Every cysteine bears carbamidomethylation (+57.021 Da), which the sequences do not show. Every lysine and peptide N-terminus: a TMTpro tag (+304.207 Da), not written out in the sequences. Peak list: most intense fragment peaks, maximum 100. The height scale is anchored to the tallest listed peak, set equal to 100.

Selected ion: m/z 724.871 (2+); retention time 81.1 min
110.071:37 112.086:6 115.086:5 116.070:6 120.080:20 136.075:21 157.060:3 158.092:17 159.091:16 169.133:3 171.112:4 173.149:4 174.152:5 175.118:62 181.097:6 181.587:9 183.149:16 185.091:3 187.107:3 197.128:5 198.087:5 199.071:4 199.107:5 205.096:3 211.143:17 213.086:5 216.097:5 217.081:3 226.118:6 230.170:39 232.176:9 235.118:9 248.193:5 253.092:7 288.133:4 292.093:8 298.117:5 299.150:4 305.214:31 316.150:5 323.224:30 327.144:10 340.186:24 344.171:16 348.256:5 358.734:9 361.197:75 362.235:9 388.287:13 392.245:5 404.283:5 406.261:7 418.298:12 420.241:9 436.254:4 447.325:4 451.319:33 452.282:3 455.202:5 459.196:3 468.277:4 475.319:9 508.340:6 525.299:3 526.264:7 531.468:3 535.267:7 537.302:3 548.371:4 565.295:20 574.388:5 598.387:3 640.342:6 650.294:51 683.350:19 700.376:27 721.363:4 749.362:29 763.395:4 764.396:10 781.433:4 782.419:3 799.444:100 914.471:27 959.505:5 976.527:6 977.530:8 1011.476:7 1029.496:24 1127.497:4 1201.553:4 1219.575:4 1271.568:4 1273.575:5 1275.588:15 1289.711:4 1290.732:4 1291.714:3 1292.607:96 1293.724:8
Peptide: DDDVPLEWR (99%)
Intensity explained: 45% | Bond coverage: 7 of 8 | Measured neutral mass: 1447.727 Da | Residues whose order the peaks leave open: P5-L6
Ions assigned:
- 112.09: imm(R-NH3)
- 158.09: y1-NH3+
- 159.09: imm(W)
- 175.12: y1+
- 305.21: intact tag
- 340.19: int. PLE
- 344.17: y2-NH3+
- 361.20: y2+
- 392.25: a1+
- 420.24: b1+
- 526.26: int. PLEW
- 535.27: b2+
- 650.29: b3+
- 683.35: y5-NH3+
- 700.38: y5+
- 721.36: a4+
- 749.36: b4+
- 781.43: y6-H2O+
- 782.42: y6-NH3+
- 799.44: y6+
- 914.47: y7+
- 959.51: b6+
- 1029.50: y8+

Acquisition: organism=Mus musculus. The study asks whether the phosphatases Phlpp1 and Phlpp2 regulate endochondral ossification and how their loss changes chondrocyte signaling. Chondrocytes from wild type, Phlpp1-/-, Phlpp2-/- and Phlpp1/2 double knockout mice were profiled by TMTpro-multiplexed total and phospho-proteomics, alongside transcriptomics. Experimental condition: material: chondrocytes; extract: total protein (unenriched); fraction: 10. Cleaved with trypsin. MS/MS acquired on Orbitrap Fusion Lumos.